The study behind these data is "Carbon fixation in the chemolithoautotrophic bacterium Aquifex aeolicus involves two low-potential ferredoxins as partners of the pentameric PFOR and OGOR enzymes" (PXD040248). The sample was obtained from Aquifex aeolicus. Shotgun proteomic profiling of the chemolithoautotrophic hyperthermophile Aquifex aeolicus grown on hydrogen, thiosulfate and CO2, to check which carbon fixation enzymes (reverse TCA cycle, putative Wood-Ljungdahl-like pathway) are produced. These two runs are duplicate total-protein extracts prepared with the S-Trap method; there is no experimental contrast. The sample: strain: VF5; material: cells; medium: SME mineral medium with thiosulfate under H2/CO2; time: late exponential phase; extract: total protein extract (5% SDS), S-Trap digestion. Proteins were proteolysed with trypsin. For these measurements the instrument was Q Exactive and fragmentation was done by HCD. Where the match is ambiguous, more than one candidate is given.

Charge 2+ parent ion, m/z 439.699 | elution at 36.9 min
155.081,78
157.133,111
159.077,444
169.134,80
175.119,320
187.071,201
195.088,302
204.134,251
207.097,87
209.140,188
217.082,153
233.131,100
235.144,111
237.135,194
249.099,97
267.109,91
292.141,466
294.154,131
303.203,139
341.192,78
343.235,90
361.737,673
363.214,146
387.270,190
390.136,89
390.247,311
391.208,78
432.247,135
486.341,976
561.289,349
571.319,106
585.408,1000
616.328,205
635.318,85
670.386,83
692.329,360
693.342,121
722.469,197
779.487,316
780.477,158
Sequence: DAMEEVGK
Confidence: firm, 99%
Modified residues: none; Chemical formula: C35H59N9O15S; Matched intensity: 21%; Bond coverage: 5 of 7; From protein: Chaperonin GroEL (groEL, O67943); Organism: Aquifex aeolicus; Precursor neutral mass: 877.383 Da; Cleavage: one end was not made by the enzyme
Peak annotations: a2 = 159.077; b2 = 187.071; y2 = 204.134; y3 = 303.203; int. MEE = 390.136; y4 = 432.247; y5 = 561.289; y6 = 692.329